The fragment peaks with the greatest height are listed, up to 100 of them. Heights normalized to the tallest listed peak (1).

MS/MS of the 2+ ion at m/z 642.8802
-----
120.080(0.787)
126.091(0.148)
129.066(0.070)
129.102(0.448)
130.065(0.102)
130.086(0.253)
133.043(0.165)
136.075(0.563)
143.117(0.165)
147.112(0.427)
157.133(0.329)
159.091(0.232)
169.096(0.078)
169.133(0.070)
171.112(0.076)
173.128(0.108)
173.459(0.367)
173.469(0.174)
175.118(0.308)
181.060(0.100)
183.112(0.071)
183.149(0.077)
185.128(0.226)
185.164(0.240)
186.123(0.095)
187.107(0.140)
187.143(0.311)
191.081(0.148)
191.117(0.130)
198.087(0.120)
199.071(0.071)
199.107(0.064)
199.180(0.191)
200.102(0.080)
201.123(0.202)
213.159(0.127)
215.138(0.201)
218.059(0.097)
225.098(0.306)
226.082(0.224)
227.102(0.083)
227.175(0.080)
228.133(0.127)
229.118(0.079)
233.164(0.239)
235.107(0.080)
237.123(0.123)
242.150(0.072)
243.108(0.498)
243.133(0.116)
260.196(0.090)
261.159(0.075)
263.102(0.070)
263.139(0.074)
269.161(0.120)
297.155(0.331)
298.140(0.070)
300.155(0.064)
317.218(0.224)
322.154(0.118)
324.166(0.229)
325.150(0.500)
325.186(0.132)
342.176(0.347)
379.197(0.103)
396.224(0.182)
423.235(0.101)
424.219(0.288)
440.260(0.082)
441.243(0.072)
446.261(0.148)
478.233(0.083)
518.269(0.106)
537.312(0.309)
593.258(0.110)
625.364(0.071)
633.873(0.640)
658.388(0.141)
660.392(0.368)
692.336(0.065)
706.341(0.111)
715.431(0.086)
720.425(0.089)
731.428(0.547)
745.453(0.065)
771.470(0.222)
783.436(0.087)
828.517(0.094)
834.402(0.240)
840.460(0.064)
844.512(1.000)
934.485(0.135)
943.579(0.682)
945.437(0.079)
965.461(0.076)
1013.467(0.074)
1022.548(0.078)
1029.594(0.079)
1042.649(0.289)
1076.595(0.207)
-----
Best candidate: QNVVLATIEGLK (prob. 99%)
Mods: none; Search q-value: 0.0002; Precursor neutral mass: 1283.746 Da
Matched peaks:
* 129.102 = y1-H2O
* 130.086 = y1-NH3
* 147.112 = y1
* 225.098 = b2-H2O
* 226.082 = b2-NH3
* 243.108 = b2
* 260.196 = y2
* 300.155 = internal IEG
* 317.218 = y3
* 324.166 = b3-H2O
* 325.150 = b3-NH3
* 342.176 = b3
* 423.235 = b4-H2O
* 424.219 = b4-NH3
* 441.243 = b4
* 446.261 = y4
* 625.364 = b6
* 633.873 = prec-H2O^2
* 660.392 = y6
* 731.428 = y7
* 844.512 = y8
* 943.579 = y9
* 1042.649 = y10

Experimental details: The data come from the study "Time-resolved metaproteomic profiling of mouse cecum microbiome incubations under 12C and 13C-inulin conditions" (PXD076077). Peptides were generated by digestion with trypsin. Mass spectrometer: Orbitrap Fusion. Fragmentation method: HCD.